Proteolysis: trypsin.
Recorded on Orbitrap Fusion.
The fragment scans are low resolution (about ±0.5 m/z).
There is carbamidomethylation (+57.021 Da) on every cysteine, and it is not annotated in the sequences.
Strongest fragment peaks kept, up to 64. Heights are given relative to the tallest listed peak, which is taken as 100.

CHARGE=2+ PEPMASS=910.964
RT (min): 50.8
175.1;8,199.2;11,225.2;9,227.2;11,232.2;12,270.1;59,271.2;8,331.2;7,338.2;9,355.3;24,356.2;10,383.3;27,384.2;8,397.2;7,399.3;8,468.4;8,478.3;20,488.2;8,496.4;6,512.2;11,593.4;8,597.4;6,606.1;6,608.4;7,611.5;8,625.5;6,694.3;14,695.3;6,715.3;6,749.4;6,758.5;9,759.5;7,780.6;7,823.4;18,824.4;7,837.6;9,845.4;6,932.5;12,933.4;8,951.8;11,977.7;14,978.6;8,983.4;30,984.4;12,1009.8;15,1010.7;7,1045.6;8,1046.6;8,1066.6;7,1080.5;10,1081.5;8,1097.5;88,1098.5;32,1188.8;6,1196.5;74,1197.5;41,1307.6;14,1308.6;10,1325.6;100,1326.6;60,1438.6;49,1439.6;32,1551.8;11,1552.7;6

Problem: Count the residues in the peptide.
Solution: A total of 16 residues.

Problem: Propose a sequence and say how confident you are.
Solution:
#1 IGVLIEVNCETDFVGR [confident, 99%]

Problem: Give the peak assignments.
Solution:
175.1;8 [y(1)],199.2;11 [?],225.2;9 [?],227.2;11 [?],232.2;12 [y(2)],270.1;59 [b(3)],271.2;8 [?],331.2;7 [y(3)],338.2;9 [?],355.3;24 [a(4)],356.2;10 [?],383.3;27 [b(4)],384.2;8 [b(4) isotope],397.2;7 [?],399.3;8 [?],468.4;8 [a(5)],478.3;20 [y(4) or b(5)-H2O],488.2;8 [?],496.4;6 [b(5)],512.2;11 [?],593.4;8 [y(5)],597.4;6 [a(6)],606.1;6 [?],608.4;7 [b(6)-NH3],611.5;8 [?],625.5;6 [b(6)],694.3;14 [y(6)],695.3;6 [y(6) isotope],715.3;6 [?],749.4;6 [?],758.5;9 [?],759.5;7 [?],780.6;7 [?],823.4;18 [y(7)],824.4;7 [y(7) isotope],837.6;9 [?],845.4;6 [y(15)-H2O²⁺],932.5;12 [?],933.4;8 [?],951.8;11 [?],977.7;14 [?],978.6;8 [?],983.4;30 [y(8)],984.4;12 [y(8) isotope],1009.8;15 [?],1010.7;7 [?],1045.6;8 [?],1046.6;8 [?],1066.6;7 [?],1080.5;10 [y(9)-NH3],1081.5;8 [y(9)-NH3 isotope],1097.5;88 [y(9)],1098.5;32 [y(9) isotope],1188.8;6 [?],1196.5;74 [y(10)],1197.5;41 [y(10) isotope],1307.6;14 [y(11)-H2O],1308.6;10 [y(11)-H2O isotope],1325.6;100 [y(11)],1326.6;60 [y(11) isotope],1438.6;49 [y(12)],1439.6;32 [y(12) isotope],1551.8;11 [y(13)],1552.7;6 [y(13) isotope]

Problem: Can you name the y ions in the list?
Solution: y1, y2, y3, y5, y6, y7, y8, y9, y10, y11, y12 and y13.